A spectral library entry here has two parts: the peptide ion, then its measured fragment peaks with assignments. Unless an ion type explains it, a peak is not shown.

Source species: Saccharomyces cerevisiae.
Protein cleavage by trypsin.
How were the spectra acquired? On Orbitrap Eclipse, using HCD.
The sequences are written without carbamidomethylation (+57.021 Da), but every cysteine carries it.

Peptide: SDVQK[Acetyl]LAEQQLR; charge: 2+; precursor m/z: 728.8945
126.092; 43% (imm. K(ac)-NH3)
143.118; 4% (imm. K(ac))
175.120; 27% (y1)
203.067; 8% (b2)
228.135; 13% (int. VQ)
284.199; 4% (int. K[Acetyl]L)
288.204; 8% (y2)
299.173; 9% (int. QK[Acetyl])
302.136; 17% (b3)
398.241; 8% (int. VQK[Acetyl])
416.263; 11% (y3)
430.195; 12% (b4)
544.322; 23% (y4)
569.324; 16% (y9-H2O++)
578.332; 5% (y9++)
582.289; 6% (b5-H2O)
600.299; 22% (b5)
673.365; 34% (y5)
713.386; 5% (b6)
744.402; 100% (y6)
857.485; 100% (y7)
1024.497; 7% (b9-NH3)
1027.591; 70% (y8)
1138.624; 13% (y9-NH3)
1155.649; 25% (y9)
Confidence: 99%